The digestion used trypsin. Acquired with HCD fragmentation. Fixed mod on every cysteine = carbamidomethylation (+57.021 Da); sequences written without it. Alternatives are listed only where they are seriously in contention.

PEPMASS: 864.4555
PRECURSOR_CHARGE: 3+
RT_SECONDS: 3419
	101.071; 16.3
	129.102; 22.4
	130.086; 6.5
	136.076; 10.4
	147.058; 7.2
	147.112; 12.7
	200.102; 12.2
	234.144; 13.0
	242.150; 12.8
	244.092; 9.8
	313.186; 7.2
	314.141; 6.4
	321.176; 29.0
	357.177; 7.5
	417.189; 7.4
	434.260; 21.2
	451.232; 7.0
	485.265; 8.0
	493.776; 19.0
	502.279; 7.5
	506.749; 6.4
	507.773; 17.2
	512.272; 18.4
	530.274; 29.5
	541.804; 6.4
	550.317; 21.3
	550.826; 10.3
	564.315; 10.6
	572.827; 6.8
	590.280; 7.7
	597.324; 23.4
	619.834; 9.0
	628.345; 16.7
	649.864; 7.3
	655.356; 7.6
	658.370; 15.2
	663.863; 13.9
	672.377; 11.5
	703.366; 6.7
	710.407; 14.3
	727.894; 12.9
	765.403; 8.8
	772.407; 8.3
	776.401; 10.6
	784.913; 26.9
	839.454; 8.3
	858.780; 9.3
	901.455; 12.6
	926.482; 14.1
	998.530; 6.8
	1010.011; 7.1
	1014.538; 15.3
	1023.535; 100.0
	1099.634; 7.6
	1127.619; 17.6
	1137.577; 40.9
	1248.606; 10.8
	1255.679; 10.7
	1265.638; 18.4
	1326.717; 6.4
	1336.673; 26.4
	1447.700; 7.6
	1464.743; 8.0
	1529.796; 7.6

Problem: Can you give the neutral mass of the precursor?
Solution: The neutral mass is 2590.345 Da, from (m/z − 1.00728) × 3.

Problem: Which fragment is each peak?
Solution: y1 147.112; y2 234.144; y3 321.176; y4 434.260; y5 597.324; y6 710.407; y7 839.454; y8 926.482; y9 1023.535; y9 2+ 512.272; y10 1137.577; y11 1265.638; y12 1336.673; y13 1464.743; b3 417.189; b4 530.274; b5 658.370; b6 772.407; b7 901.455; b7 2+ 451.232; b8 1014.538; b8 2+ 507.773; b9 1127.619; b9 2+ 564.315; b10 1255.679; b10 2+ 628.345; b11 1326.717; b11 2+ 663.863; b12 2+ 727.894; b13 2+ 784.913; y1-H2O 129.102; y1-NH3 130.086; y11-NH3 1248.606; y13-NH3 1447.700; b10-NH3 2+ 619.834; b13-NH3 2+ 776.401; a4 502.279; a9 1099.634; p-NH3 3+ 858.780; internal-QA 200.102; internal-LQ 242.150; internal-NE 244.092; internal-LQA 313.186; internal-NEL 357.177; internal-PSELY 590.280; internal-PSELYL 703.366; imm Q 101.071; imm Y 136.076

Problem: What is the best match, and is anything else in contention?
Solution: {"MREIKNELLQAQNPSELYLSSK": "confident, 99%"}